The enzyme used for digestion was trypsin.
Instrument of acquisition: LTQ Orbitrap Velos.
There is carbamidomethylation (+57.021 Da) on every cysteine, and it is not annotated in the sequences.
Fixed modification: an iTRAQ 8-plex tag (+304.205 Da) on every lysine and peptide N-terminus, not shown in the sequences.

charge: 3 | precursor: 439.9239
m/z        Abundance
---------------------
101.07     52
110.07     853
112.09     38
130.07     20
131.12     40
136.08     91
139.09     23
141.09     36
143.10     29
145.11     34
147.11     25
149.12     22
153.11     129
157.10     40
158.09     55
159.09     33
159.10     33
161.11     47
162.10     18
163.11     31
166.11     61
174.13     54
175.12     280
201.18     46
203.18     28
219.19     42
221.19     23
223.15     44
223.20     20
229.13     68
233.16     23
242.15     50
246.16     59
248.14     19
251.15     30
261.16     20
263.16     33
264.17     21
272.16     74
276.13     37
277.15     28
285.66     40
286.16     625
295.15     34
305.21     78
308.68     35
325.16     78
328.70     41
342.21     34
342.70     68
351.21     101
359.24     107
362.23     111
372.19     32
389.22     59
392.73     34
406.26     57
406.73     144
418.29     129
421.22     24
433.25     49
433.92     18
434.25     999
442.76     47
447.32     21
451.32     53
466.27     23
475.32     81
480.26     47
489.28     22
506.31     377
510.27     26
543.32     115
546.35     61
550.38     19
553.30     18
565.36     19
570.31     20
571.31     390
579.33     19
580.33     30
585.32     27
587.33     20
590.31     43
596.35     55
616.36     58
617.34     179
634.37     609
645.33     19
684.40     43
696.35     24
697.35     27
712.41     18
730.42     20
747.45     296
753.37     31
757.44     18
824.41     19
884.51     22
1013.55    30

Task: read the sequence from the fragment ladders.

A precursor at m/z 439.9239 with charge 3+ means a neutral mass of 1316.750 Da.

In the y series, reading runs from the C-terminus and begins at water plus a proton (19.018):
y1 175.12: +156.10 = R
y2 246.16: +71.04 = A
y3 359.24: +113.08 = L/I
y4 506.31: +147.07 = F
y5 634.37: +128.06 = Q
y6 747.45: +113.08 = L/I
y7 884.51: +137.06 = H
Beyond the last y ion, up to the whole peptide (MH+): 433.25 = E with the terminal +304.21

Reading the b ions from the N-terminus, with a proton (1.007) as the start:
b1 434.25: +433.24 = E with the terminal +304.21
b2 571.31: +137.06 = H
b3 684.40: +113.09 = L/I

Record: peptide EHLQFLAR, matched; mass 1316.751 Da, calculated. The masses do not tell L from I, so that choice is not read from the ladders.

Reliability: high
What each peak is: 101.07 is immonium Q, 110.07 is immonium H, 112.09 is immonium R-17, 158.09 is y1-17, 175.12 is y1, 223.15 is internal HL-28, 229.13 is y2-17, 233.16 is internal FL-28, 242.15 is internal LQ, 246.16 is y2, 248.14 is internal QF-28, 251.15 is internal HL, 261.16 is internal FL, 276.13 is internal QF, 277.15 is b2-18^2, 286.16 is b2^2, 342.21 is y3-17, 342.70 is b3^2, 359.24 is y3, 389.22 is internal LQF, 406.26 is a1, 406.73 is b4^2, 433.92 is parent-18^3, 434.25 is b1, 442.76 is y7^2, 480.26 is b5^2, 489.28 is y4-17, 506.31 is y4, 543.32 is a2, 553.30 is b2-18, 571.31 is b2, 617.34 is y5-17, 634.37 is y5, 684.40 is b3, 730.42 is y6-17, 747.45 is y6, 884.51 is y7